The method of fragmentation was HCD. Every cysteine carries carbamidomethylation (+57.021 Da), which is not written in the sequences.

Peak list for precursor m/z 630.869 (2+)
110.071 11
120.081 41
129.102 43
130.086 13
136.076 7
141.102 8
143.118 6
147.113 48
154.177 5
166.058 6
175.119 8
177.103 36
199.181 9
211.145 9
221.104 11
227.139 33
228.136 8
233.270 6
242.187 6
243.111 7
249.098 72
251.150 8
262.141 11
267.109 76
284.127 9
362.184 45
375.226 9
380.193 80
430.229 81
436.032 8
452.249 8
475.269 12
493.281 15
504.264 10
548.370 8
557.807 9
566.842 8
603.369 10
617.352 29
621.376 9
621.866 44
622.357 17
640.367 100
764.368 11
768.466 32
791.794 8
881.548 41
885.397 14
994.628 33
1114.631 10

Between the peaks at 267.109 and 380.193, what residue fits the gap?
The gap is 113.084, which matches leucine or isoleucine (L/I), residue mass 113.084.

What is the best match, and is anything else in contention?
EHLLKPLPADK
Confidence: high

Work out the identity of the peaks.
{"imm H": 110.071, "y1-H2O": 129.102, "y1-NH3": 130.086, "y1": 147.113, "internal-PL": 211.145, "internal-LK": 242.187, "b2-H2O": 249.098, "internal-HL": 251.150, "y2": 262.141, "b2": 267.109, "b3-H2O": 362.184, "b3": 380.193, "y4": 430.229, "b4-H2O": 475.269, "b4": 493.281, "b5-H2O": 603.369, "b5": 621.376, "precursor-H2O++": 621.866, "precursor-NH3++": 622.357, "y6": 640.367, "y7": 768.466, "y8": 881.548, "y9": 994.628, "b10": 1114.631}

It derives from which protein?
Glycolipid transfer protein (GLTP, Q9NZD2), residues 6 to 16.

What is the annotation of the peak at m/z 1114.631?
mz=1114.631; ion=b10; description=the first 10 residues (EHLLKPLPAD), charge 1+

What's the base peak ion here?
m/z 640.367 is identified as y6, representing the last 6 residues (PLPADK), charge 1+.

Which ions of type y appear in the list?
y1, y2, y4, y6, y7, y8 and y9.